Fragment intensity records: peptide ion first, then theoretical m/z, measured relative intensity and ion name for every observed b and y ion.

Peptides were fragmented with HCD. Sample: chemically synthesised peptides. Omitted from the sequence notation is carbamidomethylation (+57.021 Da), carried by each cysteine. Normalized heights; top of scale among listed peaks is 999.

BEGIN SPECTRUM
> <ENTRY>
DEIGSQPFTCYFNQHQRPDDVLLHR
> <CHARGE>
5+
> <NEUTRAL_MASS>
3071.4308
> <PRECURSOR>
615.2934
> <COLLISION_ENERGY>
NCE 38
│ m/z (Th) │ int │ Ion │
│ 175.119 │ 655 │ y1 │
│ 245.077 │ 999 │ b2 │
│ 312.178 │ 107 │ y2 │
│ 358.161 │ 117 │ b3 │
│ 415.182 │ 107 │ b4 │
│ 425.262 │ 149 │ y3 │
│ 502.214 │ 75 │ b5 │
│ 538.346 │ 83 │ y4 │
│ 560.815 │ 130 │ y9++ │
│ 592.308 │ 72 │ y14+++ │
│ 624.844 │ 198 │ y10++ │
│ 630.273 │ 141 │ b6 │
│ 637.414 │ 385 │ y5 │
│ 646.662 │ 85 │ y15+++ │
│ 693.373 │ 285 │ y11++ │
│ 700.006 │ 96 │ y16+++ │
│ 733.689 │ 70 │ y17+++ │
│ 752.441 │ 209 │ y6 │
│ 814.424 │ 387 │ y13++ │
│ 887.958 │ 461 │ y14++ │
│ 964.521 │ 167 │ y8 │
│ 969.490 │ 428 │ y15++ │
│ 1049.505 │ 157 │ y16++ │
│ 1100.029 │ 216 │ y17++ │
│ 1173.563 │ 85 │ y18++ │
END SPECTRUM

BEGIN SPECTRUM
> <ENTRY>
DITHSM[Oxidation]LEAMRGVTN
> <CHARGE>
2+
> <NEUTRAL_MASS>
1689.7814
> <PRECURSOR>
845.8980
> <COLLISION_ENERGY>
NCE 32
│ m/z (Th) │ int │ Ion │
│ 133.061 │ 526 │ y1 │
│ 229.118 │ 999 │ b2 │
│ 234.108 │ 265 │ y2 │
│ 467.225 │ 597 │ b4 │
│ 554.257 │ 641 │ b5 │
│ 681.319 │ 492 │ y12++ │
│ 729.347 │ 203 │ b13++ │
│ 1137.539 │ 252 │ y10 │
│ 1224.571 │ 444 │ y11 │
END SPECTRUM

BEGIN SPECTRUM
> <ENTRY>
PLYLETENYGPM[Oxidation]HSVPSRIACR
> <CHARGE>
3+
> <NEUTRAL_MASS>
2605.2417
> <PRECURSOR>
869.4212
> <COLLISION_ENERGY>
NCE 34
│ m/z (Th) │ int │ Ion │
│ 175.119 │ 419 │ y1 │
│ 211.144 │ 999 │ b2 │
│ 374.207 │ 532 │ b3 │
│ 406.187 │ 61 │ y3 │
│ 430.232 │ 79 │ y7++ │
│ 487.292 │ 78 │ b4 │
│ 616.334 │ 63 │ b5 │
│ 742.366 │ 131 │ y13++ │
│ 823.898 │ 109 │ y14++ │
│ 859.457 │ 67 │ y7 │
│ 880.920 │ 135 │ y15++ │
│ 995.965 │ 171 │ y17++ │
│ 1060.486 │ 182 │ y18++ │
│ 1117.028 │ 124 │ y19++ │
│ 1198.560 │ 176 │ y20++ │
END SPECTRUM

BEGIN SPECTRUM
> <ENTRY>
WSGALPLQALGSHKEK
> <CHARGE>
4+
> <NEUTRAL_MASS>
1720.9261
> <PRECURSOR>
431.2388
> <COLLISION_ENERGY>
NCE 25
│ m/z (Th) │ int │ Ion │
│ 147.113 │ 93 │ y1 │
│ 274.119 │ 33 │ b2 │
│ 276.155 │ 53 │ y2 │
│ 331.140 │ 63 │ b3 │
│ 333.186 │ 26 │ y9+++ │
│ 343.185 │ 209 │ y6++ │
│ 399.727 │ 212 │ y7++ │
│ 402.177 │ 273 │ b4 │
│ 403.231 │ 999 │ y11+++ │
│ 404.250 │ 34 │ y3 │
│ 435.246 │ 699 │ y8++ │
│ 440.926 │ 26 │ y12+++ │
│ 499.275 │ 913 │ y9++ │
│ 515.261 │ 833 │ b5 │
│ 541.309 │ 99 │ y4 │
│ 555.817 │ 433 │ y10++ │
│ 604.343 │ 786 │ y11++ │
│ 612.314 │ 478 │ b6 │
│ 628.341 │ 59 │ y5 │
│ 660.885 │ 17 │ y12++ │
│ 685.363 │ 351 │ y6 │
│ 725.398 │ 103 │ b7 │
│ 798.447 │ 189 │ y7 │
│ 869.484 │ 137 │ y8 │
│ 997.543 │ 30 │ y9 │
END SPECTRUM

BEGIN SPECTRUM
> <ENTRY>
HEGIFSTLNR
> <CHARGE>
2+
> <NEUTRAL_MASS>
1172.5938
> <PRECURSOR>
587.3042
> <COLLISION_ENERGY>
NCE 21
│ m/z (Th) │ int │ Ion │
│ 175.119 │ 24 │ y1 │
│ 267.109 │ 870 │ b2 │
│ 289.162 │ 17 │ y2 │
│ 324.130 │ 63 │ b3 │
│ 437.214 │ 429 │ b4 │
│ 503.294 │ 19 │ y4 │
│ 518.775 │ 26 │ y9++ │
│ 584.283 │ 98 │ b5 │
│ 590.326 │ 167 │ y5 │
│ 737.394 │ 404 │ y6 │
│ 850.478 │ 51 │ y7 │
│ 907.500 │ 999 │ y8 │
│ 1036.542 │ 386 │ y9 │
END SPECTRUM

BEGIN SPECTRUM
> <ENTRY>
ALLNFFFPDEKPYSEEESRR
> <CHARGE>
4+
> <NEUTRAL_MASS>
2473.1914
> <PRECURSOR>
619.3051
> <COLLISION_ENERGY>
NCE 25
│ m/z (Th) │ int │ Ion │
│ 175.119 │ 23 │ y1 │
│ 185.128 │ 564 │ b2 │
│ 209.630 │ 19 │ y3++ │
│ 298.213 │ 142 │ b3 │
│ 412.255 │ 57 │ b4 │
│ 427.546 │ 17 │ y10+++ │
│ 470.560 │ 42 │ y11+++ │
│ 541.253 │ 468 │ y13+++ │
│ 559.324 │ 63 │ b5 │
│ 576.768 │ 161 │ y9++ │
│ 590.276 │ 416 │ y14+++ │
│ 639.299 │ 477 │ y15+++ │
│ 640.815 │ 59 │ y10++ │
│ 688.322 │ 585 │ y16+++ │
│ 705.336 │ 74 │ y11++ │
│ 726.336 │ 845 │ y17+++ │
│ 762.850 │ 51 │ y12++ │
│ 764.031 │ 782 │ y18+++ │
│ 805.380 │ 20 │ y6 │
│ 811.376 │ 999 │ y13++ │
│ 884.910 │ 302 │ y14++ │
│ 958.445 │ 317 │ y15++ │
│ 1031.979 │ 88 │ y16++ │
END SPECTRUM

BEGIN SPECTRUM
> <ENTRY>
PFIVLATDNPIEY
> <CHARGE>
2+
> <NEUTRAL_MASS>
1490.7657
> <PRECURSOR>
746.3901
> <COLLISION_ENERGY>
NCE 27
│ m/z (Th) │ int │ Ion │
│ 182.081 │ 204 │ y1 │
│ 245.128 │ 141 │ b2 │
│ 311.124 │ 219 │ y2 │
│ 358.213 │ 213 │ b3 │
│ 424.208 │ 14 │ y3 │
│ 457.281 │ 281 │ b4 │
│ 521.261 │ 221 │ y4 │
│ 570.365 │ 256 │ b5 │
│ 635.304 │ 40 │ y5 │
│ 641.402 │ 581 │ b6 │
│ 742.450 │ 79 │ b7 │
│ 750.330 │ 7 │ y6 │
│ 851.378 │ 83 │ y7 │
│ 857.477 │ 157 │ b8 │
│ 922.415 │ 50 │ y8 │
│ 971.520 │ 999 │ b9 │
│ 1035.499 │ 32 │ y9 │
│ 1068.572 │ 61 │ b10 │
│ 1181.656 │ 211 │ b11 │
│ 1310.699 │ 55 │ b12 │
END SPECTRUM

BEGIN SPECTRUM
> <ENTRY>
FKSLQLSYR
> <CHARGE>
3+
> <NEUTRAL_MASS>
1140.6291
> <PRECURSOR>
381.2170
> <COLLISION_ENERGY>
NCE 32
│ m/z (Th) │ int │ Ion │
│ 175.119 │ 395 │ y1 │
│ 213.111 │ 21 │ y3++ │
│ 269.653 │ 8 │ y4++ │
│ 276.171 │ 132 │ b2 │
│ 302.676 │ 12 │ b5++ │
│ 338.182 │ 257 │ y2 │
│ 363.203 │ 98 │ b3 │
│ 425.214 │ 999 │ y3 │
│ 476.287 │ 37 │ b4 │
│ 497.788 │ 18 │ y8++ │
│ 538.298 │ 498 │ y4 │
│ 604.345 │ 30 │ b5 │
│ 666.357 │ 28 │ y5 │
│ 779.441 │ 14 │ y6 │
│ 804.461 │ 6 │ b7 │
│ 866.473 │ 29 │ y7 │
END SPECTRUM

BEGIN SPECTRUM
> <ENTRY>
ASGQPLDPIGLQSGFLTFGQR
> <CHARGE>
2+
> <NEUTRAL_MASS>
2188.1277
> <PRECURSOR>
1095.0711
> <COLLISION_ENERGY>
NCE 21
│ m/z (Th) │ int │ Ion │
│ 159.076 │ 38 │ b2 │
│ 175.119 │ 63 │ y1 │
│ 216.098 │ 6 │ b3 │
│ 303.178 │ 19 │ y2 │
│ 344.156 │ 233 │ b4 │
│ 360.199 │ 147 │ y3 │
│ 441.209 │ 25 │ b5 │
│ 507.267 │ 109 │ y4 │
│ 554.293 │ 186 │ b6 │
│ 608.315 │ 150 │ y5 │
│ 669.320 │ 795 │ b7 │
│ 721.399 │ 83 │ y6 │
│ 760.915 │ 62 │ y14++ │
│ 766.373 │ 6 │ b8 │
│ 818.428 │ 27 │ y15++ │
│ 868.468 │ 26 │ y7 │
│ 879.457 │ 240 │ b9 │
│ 923.497 │ 999 │ y17++ │
│ 925.489 │ 77 │ y8 │
│ 936.479 │ 37 │ b10 │
│ 987.526 │ 25 │ y18++ │
│ 1012.521 │ 155 │ y9 │
│ 1016.037 │ 117 │ y19++ │
│ 1049.563 │ 118 │ b11 │
│ 1059.553 │ 12 │ y20++ │
│ 1140.580 │ 167 │ y10 │
│ 1177.621 │ 75 │ b12 │
│ 1253.664 │ 37 │ y11 │
│ 1264.653 │ 33 │ b13 │
│ 1310.685 │ 252 │ y12 │
│ 1321.675 │ 12 │ b14 │
│ 1423.769 │ 17 │ y13 │
│ 1468.743 │ 27 │ b15 │
│ 1520.822 │ 545 │ y14 │
│ 1581.827 │ 48 │ b16 │
│ 1635.849 │ 117 │ y15 │
│ 1682.875 │ 27 │ b17 │
│ 1748.933 │ 13 │ y16 │
│ 1829.943 │ 30 │ b18 │
│ 1845.986 │ 86 │ y17 │
│ 1886.965 │ 5 │ b19 │
END SPECTRUM

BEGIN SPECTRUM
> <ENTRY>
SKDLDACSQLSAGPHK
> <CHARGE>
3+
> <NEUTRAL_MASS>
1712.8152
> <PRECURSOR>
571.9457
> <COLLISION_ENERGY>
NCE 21
│ m/z (Th) │ int │ Ion │
│ 147.113 │ 70 │ y1 │
│ 216.134 │ 203 │ b2 │
│ 355.203 │ 86 │ y7++ │
│ 438.246 │ 132 │ y4 │
│ 444.245 │ 82 │ b4 │
│ 462.749 │ 80 │ y9++ │
│ 503.219 │ 217 │ b9++ │
│ 509.283 │ 155 │ y5 │
│ 559.272 │ 282 │ b5 │
│ 578.282 │ 208 │ y11++ │
│ 596.315 │ 548 │ y6 │
│ 630.309 │ 161 │ b6 │
│ 635.796 │ 200 │ y12++ │
│ 692.338 │ 160 │ y13++ │
│ 709.399 │ 278 │ y7 │
│ 749.851 │ 999 │ y14++ │
│ 784.362 │ 130 │ b15++ │
│ 1005.431 │ 153 │ b9 │
END SPECTRUM

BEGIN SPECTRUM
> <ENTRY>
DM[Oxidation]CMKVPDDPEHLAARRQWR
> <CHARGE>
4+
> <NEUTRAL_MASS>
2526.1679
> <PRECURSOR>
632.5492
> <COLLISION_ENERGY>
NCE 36
│ m/z (Th) │ int │ Ion │
│ 175.119 │ 369 │ y1 │
│ 263.070 │ 392 │ b2 │
│ 323.183 │ 32 │ y4++ │
│ 361.198 │ 52 │ y2 │
│ 398.564 │ 370 │ y9+++ │
│ 423.100 │ 317 │ b3 │
│ 441.578 │ 37 │ y10+++ │
│ 472.270 │ 105 │ y7++ │
│ 473.929 │ 999 │ y11+++ │
│ 489.257 │ 74 │ y3 │
│ 512.271 │ 101 │ y12+++ │
│ 528.812 │ 176 │ y8++ │
│ 582.964 │ 240 │ y14+++ │
│ 597.342 │ 412 │ y9++ │
│ 645.358 │ 56 │ y4 │
│ 661.863 │ 161 │ y10++ │
│ 702.366 │ 918 │ y17+++ │
│ 710.389 │ 904 │ y11++ │
│ 767.903 │ 122 │ y12++ │
│ 781.304 │ 52 │ b6 │
│ 825.416 │ 73 │ y13++ │
│ 873.943 │ 165 │ y14++ │
END SPECTRUM

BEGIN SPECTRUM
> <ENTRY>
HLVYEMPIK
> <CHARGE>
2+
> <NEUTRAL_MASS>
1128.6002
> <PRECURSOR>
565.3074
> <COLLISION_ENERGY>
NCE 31
│ m/z (Th) │ int │ Ion │
│ 147.113 │ 285 │ y1 │
│ 251.150 │ 923 │ b2 │
│ 260.197 │ 66 │ y2 │
│ 321.666 │ 14 │ b5++ │
│ 350.219 │ 184 │ b3 │
│ 357.250 │ 680 │ y3 │
│ 387.186 │ 18 │ b6++ │
│ 435.713 │ 9 │ b7++ │
│ 488.290 │ 260 │ y4 │
│ 513.282 │ 72 │ b4 │
│ 617.333 │ 76 │ y5 │
│ 642.325 │ 370 │ b5 │
│ 773.365 │ 572 │ b6 │
│ 780.396 │ 323 │ y6 │
│ 870.418 │ 39 │ b7 │
│ 879.464 │ 999 │ y7 │
│ 983.502 │ 62 │ b8 │
│ 992.549 │ 401 │ y8 │
END SPECTRUM

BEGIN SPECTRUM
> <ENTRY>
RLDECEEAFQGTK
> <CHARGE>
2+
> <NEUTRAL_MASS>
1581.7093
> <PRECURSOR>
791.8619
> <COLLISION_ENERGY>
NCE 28
│ m/z (Th) │ int │ Ion │
│ 147.113 │ 443 │ y1 │
│ 248.160 │ 367 │ y2 │
│ 270.192 │ 74 │ b2 │
│ 305.182 │ 999 │ y3 │
│ 385.219 │ 636 │ b3 │
│ 402.171 │ 21 │ b6++ │
│ 433.241 │ 412 │ y4 │
│ 466.693 │ 89 │ b7++ │
│ 502.211 │ 172 │ b8++ │
│ 514.262 │ 200 │ b4 │
│ 575.745 │ 81 │ b9++ │
│ 580.309 │ 269 │ y5 │
│ 639.775 │ 45 │ b10++ │
│ 651.346 │ 342 │ y6 │
│ 668.285 │ 215 │ b11++ │
│ 674.293 │ 77 │ b5 │
│ 718.809 │ 99 │ b12++ │
│ 780.389 │ 169 │ y7 │
│ 803.335 │ 232 │ b6 │
│ 909.431 │ 30 │ y8 │
│ 932.378 │ 461 │ b7 │
│ 1003.415 │ 626 │ b8 │
│ 1069.462 │ 96 │ y9 │
│ 1150.483 │ 625 │ b9 │
│ 1198.505 │ 253 │ y10 │
│ 1278.542 │ 536 │ b10 │
│ 1313.531 │ 33 │ y11 │
│ 1335.563 │ 227 │ b11 │
│ 1426.615 │ 48 │ y12 │
│ 1436.611 │ 238 │ b12 │
END SPECTRUM